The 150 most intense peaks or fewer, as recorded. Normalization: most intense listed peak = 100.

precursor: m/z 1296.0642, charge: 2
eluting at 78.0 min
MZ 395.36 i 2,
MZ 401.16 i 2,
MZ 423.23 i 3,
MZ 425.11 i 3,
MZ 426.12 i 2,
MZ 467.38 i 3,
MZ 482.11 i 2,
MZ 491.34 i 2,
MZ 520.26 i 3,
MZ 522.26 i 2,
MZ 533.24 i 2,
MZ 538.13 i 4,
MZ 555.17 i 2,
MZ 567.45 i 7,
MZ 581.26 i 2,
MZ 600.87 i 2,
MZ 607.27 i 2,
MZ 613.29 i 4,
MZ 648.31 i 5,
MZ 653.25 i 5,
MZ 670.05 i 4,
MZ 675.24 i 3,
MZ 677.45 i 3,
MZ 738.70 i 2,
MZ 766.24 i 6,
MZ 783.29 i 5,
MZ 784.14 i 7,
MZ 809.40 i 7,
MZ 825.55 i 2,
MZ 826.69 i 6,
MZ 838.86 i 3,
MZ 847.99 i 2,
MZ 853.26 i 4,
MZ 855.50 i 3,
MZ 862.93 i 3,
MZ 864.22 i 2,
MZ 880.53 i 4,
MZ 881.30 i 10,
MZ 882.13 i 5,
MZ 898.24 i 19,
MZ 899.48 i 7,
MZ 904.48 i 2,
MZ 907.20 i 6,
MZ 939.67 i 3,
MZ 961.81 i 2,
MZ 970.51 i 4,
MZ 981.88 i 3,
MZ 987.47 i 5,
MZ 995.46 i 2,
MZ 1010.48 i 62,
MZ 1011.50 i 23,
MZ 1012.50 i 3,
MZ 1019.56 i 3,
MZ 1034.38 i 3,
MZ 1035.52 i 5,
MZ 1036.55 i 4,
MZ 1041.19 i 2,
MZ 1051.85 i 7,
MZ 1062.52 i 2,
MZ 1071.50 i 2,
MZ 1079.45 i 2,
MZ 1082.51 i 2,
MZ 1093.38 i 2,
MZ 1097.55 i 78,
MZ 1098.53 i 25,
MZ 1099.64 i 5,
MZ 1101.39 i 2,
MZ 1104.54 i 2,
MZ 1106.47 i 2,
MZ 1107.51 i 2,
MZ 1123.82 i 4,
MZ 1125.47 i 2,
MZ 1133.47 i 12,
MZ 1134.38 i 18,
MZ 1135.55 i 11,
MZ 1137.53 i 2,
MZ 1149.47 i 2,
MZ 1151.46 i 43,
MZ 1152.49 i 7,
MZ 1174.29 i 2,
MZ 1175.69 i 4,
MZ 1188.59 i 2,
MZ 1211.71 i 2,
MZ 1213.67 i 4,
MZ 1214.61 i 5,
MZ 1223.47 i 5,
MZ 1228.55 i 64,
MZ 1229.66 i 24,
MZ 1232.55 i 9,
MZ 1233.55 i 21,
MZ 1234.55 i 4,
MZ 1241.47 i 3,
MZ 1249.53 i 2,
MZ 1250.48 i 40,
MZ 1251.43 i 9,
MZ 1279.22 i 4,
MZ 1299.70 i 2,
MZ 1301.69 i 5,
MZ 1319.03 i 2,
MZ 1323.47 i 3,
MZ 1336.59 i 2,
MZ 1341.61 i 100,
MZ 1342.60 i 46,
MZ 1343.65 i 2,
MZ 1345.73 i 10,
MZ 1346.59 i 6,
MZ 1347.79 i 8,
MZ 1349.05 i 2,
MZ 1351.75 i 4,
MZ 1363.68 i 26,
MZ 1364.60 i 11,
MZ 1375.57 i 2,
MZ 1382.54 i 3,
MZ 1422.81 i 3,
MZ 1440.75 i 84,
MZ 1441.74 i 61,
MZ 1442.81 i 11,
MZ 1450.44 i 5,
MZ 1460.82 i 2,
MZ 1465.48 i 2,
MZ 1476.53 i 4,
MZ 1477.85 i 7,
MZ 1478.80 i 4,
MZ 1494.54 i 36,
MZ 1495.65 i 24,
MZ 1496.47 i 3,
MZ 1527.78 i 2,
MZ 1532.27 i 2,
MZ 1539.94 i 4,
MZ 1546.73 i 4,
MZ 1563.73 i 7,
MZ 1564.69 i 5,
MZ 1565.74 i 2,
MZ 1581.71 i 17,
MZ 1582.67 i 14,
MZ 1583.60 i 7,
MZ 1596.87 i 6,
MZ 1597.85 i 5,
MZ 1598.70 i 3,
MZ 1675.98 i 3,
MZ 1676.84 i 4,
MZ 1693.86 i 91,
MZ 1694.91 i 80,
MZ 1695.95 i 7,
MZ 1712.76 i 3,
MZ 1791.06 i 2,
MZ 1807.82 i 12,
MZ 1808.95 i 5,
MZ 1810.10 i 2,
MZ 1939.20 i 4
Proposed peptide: DDFC[Carbamidomethyl]DMNPGVVIMSPSMQAAFMK
How sure: 99%
Alternatives: none
Modified residues: carbamidomethylation on C4
Chemical formula: C110H171N27O35S5
Theoretical neutral mass: 2590.1034 Da
Matched intensity: 77%
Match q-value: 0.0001
Explained peaks:
* 538.13 = b4
* 567.45 = y5
* 653.25 = b5
* 677.45 = y6-H2O
* 766.24 = b6-H2O
* 784.14 = b6
* 809.40 = y7-NH3
* 881.30 = b7-NH3
* 882.13 = b7-NH3 M+1
* 898.24 = b7
* 904.48 = y17++
* 1010.48 = y9
* 1011.50 = y9 M+1
* 1034.38 = b9-H2O
* 1097.55 = y10
* 1098.53 = y10 M+1
* 1133.47 = b10-H2O
* 1134.38 = b10-NH3
* 1135.55 = b10-NH3 M+1
* 1151.46 = b10
* 1152.49 = b10 M+1
* 1228.55 = y11
* 1229.66 = y11 M+1
* 1232.55 = b11-H2O
* 1233.55 = b11-NH3
* 1234.55 = b11-NH3 M+1
* 1250.48 = b11
* 1251.43 = b11 M+1
* 1341.61 = y12
* 1342.60 = y12 M+1
* 1363.68 = b12
* 1364.60 = b12 M+1
* 1440.75 = y13
* 1441.74 = y13 M+1
* 1476.53 = b13-H2O
* 1494.54 = b13
* 1495.65 = b13 M+1
* 1581.71 = b14
* 1582.67 = b14 M+1
* 1596.87 = y15
* 1597.85 = y15 M+1
* 1676.84 = y16-NH3
* 1693.86 = y16
* 1694.91 = y16 M+1
* 1807.82 = y17
* 1808.95 = y17 M+1

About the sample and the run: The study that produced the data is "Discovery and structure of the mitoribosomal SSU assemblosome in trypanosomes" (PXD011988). Species of origin: Trypanosoma brucei brucei TREU927. Proteins were cut into peptides with trypsin. Analysis was carried out on LTQ Orbitrap Elite. Fragment masses are of low resolution, good to about 0.5 m/z.